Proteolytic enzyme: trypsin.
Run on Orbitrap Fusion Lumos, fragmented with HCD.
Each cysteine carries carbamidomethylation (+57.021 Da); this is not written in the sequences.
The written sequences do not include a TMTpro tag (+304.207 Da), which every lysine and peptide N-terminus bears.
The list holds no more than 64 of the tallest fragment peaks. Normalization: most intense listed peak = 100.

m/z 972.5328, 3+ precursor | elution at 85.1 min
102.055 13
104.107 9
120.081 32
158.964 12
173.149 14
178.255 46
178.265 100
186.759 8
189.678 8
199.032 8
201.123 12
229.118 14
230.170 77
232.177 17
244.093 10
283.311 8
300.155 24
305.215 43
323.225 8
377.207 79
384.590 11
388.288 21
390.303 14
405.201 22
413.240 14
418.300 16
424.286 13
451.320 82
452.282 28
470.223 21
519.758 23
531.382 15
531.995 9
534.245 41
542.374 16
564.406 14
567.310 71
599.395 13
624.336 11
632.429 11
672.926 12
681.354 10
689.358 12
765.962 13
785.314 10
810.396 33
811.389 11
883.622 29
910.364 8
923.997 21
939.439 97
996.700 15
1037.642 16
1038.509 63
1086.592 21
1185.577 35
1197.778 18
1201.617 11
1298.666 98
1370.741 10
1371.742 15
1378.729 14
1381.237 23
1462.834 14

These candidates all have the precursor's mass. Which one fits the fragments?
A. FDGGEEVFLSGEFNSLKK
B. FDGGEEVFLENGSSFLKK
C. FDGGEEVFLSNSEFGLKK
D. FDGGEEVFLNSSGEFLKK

A

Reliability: fairly confident, 90%
Fragment assignments:
102.055 → imm(E)
120.081 → imm(F)
201.123 → LS internal
229.118 → EV internal
244.093 → GGE internal
305.215 → cleaved tag
424.286 → a(1)
451.320 → y(1)
452.282 → b(1)
542.374 → y(4)²⁺
567.310 → b(2)
599.395 → y(5)²⁺
624.336 → b(3)
672.926 → y(6)²⁺
681.354 → b(4)
765.962 → y(8)²⁺
810.396 → b(5)
883.622 → y(2)
939.439 → b(6)
996.700 → y(3)
1038.509 → b(7)
1185.577 → b(8)
1197.778 → y(5)
1298.666 → b(9)